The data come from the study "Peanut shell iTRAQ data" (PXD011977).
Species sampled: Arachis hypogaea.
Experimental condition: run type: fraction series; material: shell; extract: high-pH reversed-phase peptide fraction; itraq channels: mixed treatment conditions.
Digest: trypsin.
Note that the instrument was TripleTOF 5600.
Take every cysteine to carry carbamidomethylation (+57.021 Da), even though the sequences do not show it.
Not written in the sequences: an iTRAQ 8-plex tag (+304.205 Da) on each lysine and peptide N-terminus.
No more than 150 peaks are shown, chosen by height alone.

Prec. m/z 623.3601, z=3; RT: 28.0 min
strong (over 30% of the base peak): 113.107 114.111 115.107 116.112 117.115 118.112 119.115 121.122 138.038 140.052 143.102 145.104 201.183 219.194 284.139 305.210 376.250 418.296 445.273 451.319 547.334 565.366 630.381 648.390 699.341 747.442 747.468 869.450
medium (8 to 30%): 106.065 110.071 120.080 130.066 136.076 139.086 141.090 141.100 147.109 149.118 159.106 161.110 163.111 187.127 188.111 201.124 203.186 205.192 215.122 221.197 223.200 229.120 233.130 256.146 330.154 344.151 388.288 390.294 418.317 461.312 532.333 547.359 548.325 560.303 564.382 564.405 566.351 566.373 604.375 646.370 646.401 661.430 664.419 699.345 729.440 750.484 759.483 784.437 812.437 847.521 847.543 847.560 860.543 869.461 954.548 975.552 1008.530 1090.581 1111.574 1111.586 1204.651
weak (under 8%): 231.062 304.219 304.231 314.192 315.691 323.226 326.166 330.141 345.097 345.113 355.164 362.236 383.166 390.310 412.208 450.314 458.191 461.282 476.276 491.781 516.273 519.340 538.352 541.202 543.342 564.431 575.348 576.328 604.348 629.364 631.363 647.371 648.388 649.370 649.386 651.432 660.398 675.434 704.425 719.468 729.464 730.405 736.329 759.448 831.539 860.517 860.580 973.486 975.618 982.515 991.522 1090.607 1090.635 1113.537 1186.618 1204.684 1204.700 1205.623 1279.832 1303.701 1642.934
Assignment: LETVLDDNVNK
Assignment confidence: 0.99
Modified residues: only the fixed ones; Formula: C67[13C]14H138N20[15N]2O27; Error: +3.9 ppm; Matched intensity: 40%; Cleavages seen: 10 of 10; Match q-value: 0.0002; Stretches of unproven order: none
Fragment assignments: [(113.107, "tag reporter"), (114.111, "tag reporter"), (115.107, "tag reporter"), (116.112, "tag reporter"), (117.115, "tag reporter"), (118.112, "tag reporter"), (119.115, "tag reporter"), (121.122, "tag reporter"), (390.294, "a1"), (418.296, "b1"), (451.319, "y1"), (458.191, "internal-LDDN"), (519.340, "a2"), (547.334, "b2"), (548.325, "y2-NH3"), (565.366, "y2"), (566.373, "y2 isotope"), (630.381, "b3-H2O"), (648.390, "b3"), (664.419, "y3"), (729.440, "b4-H2O"), (747.468, "b4"), (860.543, "b5"), (975.552, "b6"), (1008.530, "y6"), (1090.581, "b7"), (1186.618, "b8-H2O"), (1204.651, "b8"), (1303.701, "b9")]